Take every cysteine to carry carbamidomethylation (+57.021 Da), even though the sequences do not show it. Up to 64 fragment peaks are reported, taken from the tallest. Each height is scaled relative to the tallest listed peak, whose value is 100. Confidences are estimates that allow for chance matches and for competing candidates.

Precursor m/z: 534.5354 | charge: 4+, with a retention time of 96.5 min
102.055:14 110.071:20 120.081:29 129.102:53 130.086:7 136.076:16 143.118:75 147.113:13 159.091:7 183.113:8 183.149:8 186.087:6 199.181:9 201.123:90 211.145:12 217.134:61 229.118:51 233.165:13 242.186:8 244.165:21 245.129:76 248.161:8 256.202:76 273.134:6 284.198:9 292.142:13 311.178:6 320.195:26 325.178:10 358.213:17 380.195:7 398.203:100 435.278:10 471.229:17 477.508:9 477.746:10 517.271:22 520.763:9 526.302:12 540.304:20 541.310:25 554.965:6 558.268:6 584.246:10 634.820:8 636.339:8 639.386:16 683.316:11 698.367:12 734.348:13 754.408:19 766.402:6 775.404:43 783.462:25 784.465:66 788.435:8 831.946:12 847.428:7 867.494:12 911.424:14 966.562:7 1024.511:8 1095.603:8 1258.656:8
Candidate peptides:
1. VEPFLPGHYEVLDLKPN(-nh3)GK, 0.70
2. anything else, 0.30
Neutral mass: 2134.112 Da
Fragment annotation:
398.203,y4
201.123,a2
245.129,int. PF
217.134,int. PF-CO
129.102,y1-H2O
229.118,b2
775.404,y14²⁺
120.081,imm(F)
320.195,y6²⁺
517.271,y14³⁺
110.071,imm(H)
754.408,y7
358.213,int. PFL
136.076,imm(Y)
639.386,y6
102.055,imm(E)
292.142,int. PGH
147.113,y1
211.145,int. LP
526.302,y5
867.494,y8
698.367,y12²⁺
831.946,y15²⁺
683.316,int. PGHYEV
584.246,int. PGHYE
520.763,b9²⁺
477.508,y17⁴⁺
636.339,y17³⁺
634.820,b11²⁺
1095.603,y10
242.186,int. LK
183.149,int. LP-CO
966.562,y9
130.086,y1-NH3
380.195,y4-H2O
554.965,y15³⁺
766.402,y14-H2O²⁺

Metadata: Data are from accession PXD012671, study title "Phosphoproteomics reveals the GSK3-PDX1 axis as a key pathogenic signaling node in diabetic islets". Organisms in this study: Homo sapiens and Mus musculus. Conditions of this sample: material: pancreatic islets. Enzymatic digestion was performed using trypsin. Instrument and fragmentation method: Q Exactive, HCD.